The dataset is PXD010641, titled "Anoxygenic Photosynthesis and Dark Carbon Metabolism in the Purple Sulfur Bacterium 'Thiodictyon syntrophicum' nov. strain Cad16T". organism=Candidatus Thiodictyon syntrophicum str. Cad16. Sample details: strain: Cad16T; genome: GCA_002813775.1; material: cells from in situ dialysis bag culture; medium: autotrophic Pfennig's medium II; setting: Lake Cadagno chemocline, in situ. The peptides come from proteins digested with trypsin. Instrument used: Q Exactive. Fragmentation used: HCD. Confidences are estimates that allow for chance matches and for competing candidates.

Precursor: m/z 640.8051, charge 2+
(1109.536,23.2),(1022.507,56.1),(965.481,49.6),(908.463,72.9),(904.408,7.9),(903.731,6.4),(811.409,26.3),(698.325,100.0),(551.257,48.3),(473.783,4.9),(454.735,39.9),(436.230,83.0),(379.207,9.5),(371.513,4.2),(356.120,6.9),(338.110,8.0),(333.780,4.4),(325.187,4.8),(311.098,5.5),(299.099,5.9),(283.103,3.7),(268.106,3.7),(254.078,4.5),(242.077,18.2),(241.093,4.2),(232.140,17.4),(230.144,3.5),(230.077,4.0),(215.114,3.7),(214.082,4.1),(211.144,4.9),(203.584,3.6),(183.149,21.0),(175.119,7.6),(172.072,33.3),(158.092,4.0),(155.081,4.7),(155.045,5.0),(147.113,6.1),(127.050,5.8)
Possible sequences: {"GNSGGPLFDGFGR": "99%"}
Intensity explained: 89%
Bond coverage: 11 of 12
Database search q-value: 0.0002
Protein's organism: Candidatus Thiodictyon
Neutral mass: 1279.596 Da
Order not fixed by the main ion series: G1-N2
Peak annotations: b(2)-NH3+ 155.045, int(GP) 155.081, y(1)-NH3+ 158.092, b(2)+ 172.072, y(1)+ 175.119, int(PL-CO) 183.149, int(PL) 211.144, y(2)-NH3+ 215.114, y(2)+ 232.140, b(3)-H2O+ 241.093, b(3)-NH3+ 242.077, b(4)-NH3+ 299.099, int(GGPL) 325.187, b(5)-NH3+ 356.120, y(3)+ 379.207, y(4)+ 436.230, y(8)++ 454.735, y(5)+ 551.257, y(6)+ 698.325, y(7)+ 811.409, y(8)+ 908.463, y(9)+ 965.481, y(10)+ 1022.507, y(11)+ 1109.536